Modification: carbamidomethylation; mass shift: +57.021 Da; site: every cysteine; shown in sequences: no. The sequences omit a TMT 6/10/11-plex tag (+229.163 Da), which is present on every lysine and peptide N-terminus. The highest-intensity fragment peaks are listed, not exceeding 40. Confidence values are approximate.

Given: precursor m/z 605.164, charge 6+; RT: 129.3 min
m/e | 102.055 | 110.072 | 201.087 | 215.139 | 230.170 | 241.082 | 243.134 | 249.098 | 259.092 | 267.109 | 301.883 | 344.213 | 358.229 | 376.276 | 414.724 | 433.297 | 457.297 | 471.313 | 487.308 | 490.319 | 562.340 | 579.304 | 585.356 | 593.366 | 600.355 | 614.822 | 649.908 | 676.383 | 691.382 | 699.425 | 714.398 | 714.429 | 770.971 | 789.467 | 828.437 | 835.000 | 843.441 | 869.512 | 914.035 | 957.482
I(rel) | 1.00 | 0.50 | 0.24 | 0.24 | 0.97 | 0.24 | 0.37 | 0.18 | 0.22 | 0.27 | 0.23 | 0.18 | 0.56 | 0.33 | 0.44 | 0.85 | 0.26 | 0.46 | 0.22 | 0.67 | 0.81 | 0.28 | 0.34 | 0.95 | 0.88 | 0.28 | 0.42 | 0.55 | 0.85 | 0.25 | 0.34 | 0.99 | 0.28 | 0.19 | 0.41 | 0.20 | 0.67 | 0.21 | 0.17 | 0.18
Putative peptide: QLEVEKLELQSALEEAEASLEHEEGK - near certain
Mods: only the fixed ones | Chemical formula: C149[13C]12H264N35[15N]3O55 | Calculated monoisotopic mass: 3624.9343 Da | Bonds covered: 18 of 25 | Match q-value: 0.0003 | Species: Mus musculus | Observed mass: 3624.940 Da | Order not fixed by the main ion series: E5-K6, S11-A12, L13-E17, S19-L20
Identified fragments:
102.055,immonium E
714.429,b8++
230.170,cleaved tag
593.366,b6++
600.355,b3
691.382,y4
433.297,y2
562.340,y3
358.229,b1
110.072,immonium H
471.313,b2
414.724,y5++
649.908,b7++
828.437,y5
243.134,LE internal
376.276,y1
579.304,y8++
770.971,b9++
614.822,y9++
267.109,EH internal
699.425,b4
201.087,EA internal
241.082,EE-H2O internal
215.139,LE-CO internal
259.092,EE internal
487.308,EK internal
869.512,b11-H2O++
835.000,b10++
957.482,y6
249.098,EH-H2O internal
914.035,b12++
Likely also present: NLQEEISDLTEQLGEGGK, 4+, precursor 605.33. Ions: b2 457.297, y3 490.319, b3 585.356, y5 676.383, b4 714.398, y6 789.467, b5 843.441

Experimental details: Species: Mus musculus. Recorded for this sample: material: heart; mixed conditions: sexes and strains or genotypes in one TMT set; fraction: 3. For digestion, trypsin was used. Acquisition: HCD on Q Exactive HF.